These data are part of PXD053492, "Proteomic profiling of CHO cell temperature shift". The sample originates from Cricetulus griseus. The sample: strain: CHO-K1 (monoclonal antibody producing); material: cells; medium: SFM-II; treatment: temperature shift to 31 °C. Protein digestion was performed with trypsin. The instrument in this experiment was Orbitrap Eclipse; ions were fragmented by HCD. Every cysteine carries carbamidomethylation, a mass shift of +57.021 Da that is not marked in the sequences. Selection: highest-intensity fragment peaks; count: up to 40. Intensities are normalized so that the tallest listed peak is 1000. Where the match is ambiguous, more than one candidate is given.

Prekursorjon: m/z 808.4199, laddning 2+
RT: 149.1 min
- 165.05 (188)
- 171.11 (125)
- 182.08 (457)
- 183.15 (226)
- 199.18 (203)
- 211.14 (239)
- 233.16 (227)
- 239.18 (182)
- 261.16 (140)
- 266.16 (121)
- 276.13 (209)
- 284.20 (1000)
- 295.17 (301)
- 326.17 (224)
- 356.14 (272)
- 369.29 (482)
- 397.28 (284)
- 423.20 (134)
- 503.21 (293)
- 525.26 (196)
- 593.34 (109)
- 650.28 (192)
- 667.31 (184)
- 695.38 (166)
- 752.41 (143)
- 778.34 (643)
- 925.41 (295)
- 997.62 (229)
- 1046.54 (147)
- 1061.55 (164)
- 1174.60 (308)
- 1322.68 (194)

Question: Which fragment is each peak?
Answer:
182.08: y(1) +Y
295.17: y(2) +L
171.11: b(2) +LG
284.20: b(3) +L
397.28: b(4) +I
752.41: b(7) +PEE
1046.54: b(9) +FF
1174.60: b(10) +Q
369.29: a(4)
356.14: internal PEE
423.20: internal FFQ
503.21: internal PEEF
650.28: internal PEEFF
778.34: internal PEEFFQ

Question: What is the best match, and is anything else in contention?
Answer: {"LGLIPEEFFQFLY": "near certain, 99%"}